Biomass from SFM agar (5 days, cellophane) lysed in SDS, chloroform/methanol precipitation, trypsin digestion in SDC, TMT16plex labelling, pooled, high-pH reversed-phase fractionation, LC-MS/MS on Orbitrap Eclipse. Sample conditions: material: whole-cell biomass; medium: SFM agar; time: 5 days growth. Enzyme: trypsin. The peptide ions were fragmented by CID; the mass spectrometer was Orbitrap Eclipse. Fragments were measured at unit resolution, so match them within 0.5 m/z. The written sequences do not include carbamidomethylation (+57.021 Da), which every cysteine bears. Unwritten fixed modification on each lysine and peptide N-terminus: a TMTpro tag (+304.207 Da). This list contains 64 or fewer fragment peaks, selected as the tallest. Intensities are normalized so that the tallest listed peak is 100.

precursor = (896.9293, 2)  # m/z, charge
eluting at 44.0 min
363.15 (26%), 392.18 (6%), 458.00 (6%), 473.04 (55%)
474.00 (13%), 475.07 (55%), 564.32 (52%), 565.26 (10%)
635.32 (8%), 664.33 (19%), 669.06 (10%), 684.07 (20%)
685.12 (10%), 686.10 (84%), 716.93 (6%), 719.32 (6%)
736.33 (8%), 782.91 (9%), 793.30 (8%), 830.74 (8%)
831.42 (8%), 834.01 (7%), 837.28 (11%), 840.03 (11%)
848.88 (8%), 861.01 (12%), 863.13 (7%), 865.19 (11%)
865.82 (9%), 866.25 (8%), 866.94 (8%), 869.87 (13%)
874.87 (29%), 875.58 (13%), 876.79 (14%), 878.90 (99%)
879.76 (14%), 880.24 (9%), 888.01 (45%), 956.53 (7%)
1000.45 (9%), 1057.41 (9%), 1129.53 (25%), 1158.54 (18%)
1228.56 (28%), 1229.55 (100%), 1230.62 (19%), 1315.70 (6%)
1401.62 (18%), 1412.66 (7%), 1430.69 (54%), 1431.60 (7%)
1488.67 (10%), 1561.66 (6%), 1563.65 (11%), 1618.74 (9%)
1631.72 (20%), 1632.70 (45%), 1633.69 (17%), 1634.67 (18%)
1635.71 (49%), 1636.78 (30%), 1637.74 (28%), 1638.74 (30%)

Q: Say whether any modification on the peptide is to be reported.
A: No modification to report.

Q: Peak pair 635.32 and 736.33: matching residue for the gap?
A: Subtraction gives 101.01, which matches the residue mass of threonine (T) (101.05).

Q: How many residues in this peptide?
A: Residue count: 14.

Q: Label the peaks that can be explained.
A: {"1229.55": "y11+", "1430.69": "b11+", "564.32": "b3+", "888.01": "prec-H2O++", "1228.56": "b9+", "363.15": "y3+", "1129.53": "b8+", "1230.62": "y11+ M+1", "664.33": "y6+", "1158.54": "y10+", "1401.62": "y13+", "565.26": "y5+", "1000.45": "b7+", "1057.41": "y9+", "1618.74": "b13+", "736.33": "b5+", "635.32": "b4+", "793.30": "y7+", "956.53": "y8+", "1431.60": "b11+ M+1", "1412.66": "b11-H2O+", "392.18": "b1+", "719.32": "b5-NH3+", "1315.70": "b10+"}

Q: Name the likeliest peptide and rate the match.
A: SGDATTYEVSDSTR (confidence 99%)

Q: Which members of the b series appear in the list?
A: b1, b3, b4, b5, b7, b8, b9, b10, b11 and b13.

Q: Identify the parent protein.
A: Lipoprotein (KY5_5203c, A0A291QET4), residues 150 to 163.

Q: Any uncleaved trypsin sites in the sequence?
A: None were missed.